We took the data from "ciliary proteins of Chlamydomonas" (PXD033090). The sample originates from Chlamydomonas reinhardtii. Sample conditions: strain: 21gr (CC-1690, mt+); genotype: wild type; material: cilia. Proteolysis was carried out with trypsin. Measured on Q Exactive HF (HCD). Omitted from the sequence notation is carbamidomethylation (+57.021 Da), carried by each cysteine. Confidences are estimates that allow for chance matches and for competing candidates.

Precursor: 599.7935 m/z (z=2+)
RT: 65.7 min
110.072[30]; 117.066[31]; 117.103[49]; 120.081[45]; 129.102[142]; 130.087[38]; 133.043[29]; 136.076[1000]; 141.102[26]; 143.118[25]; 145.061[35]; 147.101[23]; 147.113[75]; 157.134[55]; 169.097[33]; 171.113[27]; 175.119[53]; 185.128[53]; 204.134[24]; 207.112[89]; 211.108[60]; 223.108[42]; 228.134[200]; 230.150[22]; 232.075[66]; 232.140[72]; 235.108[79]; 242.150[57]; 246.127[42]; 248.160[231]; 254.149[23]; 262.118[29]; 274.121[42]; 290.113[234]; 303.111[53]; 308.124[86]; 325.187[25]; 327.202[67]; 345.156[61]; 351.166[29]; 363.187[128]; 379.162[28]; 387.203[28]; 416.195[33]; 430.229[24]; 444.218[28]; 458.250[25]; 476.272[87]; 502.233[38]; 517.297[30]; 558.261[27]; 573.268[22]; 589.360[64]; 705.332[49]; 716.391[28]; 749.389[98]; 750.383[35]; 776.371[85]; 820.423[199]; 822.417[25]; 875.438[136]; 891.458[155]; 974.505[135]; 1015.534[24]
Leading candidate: GSYAACLLDTK [0.99]
PTMs: only the fixed ones | Molecular formula: C51H83N13O18S | Theoretical neutral mass: 1197.5700 Da | Precursor mass error: +2.1 ppm | Backbone bonds with an ion: 9 of 10 | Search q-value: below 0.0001 | Species: Chlamydomonas reinhardtii
Identified fragments: 117.066 [a2]; 129.102 [y1-H2O]; 130.087 [y1-NH3]; 133.043 [imm C(cam)]; 136.076 [imm Y]; 145.061 [b2]; 147.113 [y1]; 207.112 [YA-CO internal]; 230.150 [y2-H2O]; 232.075 [AC internal]; 235.108 [YA internal]; 246.127 [CL-CO internal]; 248.160 [y2]; 274.121 [CL internal]; 290.113 [b3-H2O]; 303.111 [AAC internal]; 308.124 [b3]; 345.156 [ACL internal]; 351.166 [a4]; 363.187 [y3]; 379.162 [b4]; 387.203 [CLL internal]; 416.195 [AACL internal]; 476.272 [y4]; 502.233 [CLLD internal]; 589.360 [y5]; 749.389 [y6]; 820.423 [y7]; 891.458 [y8]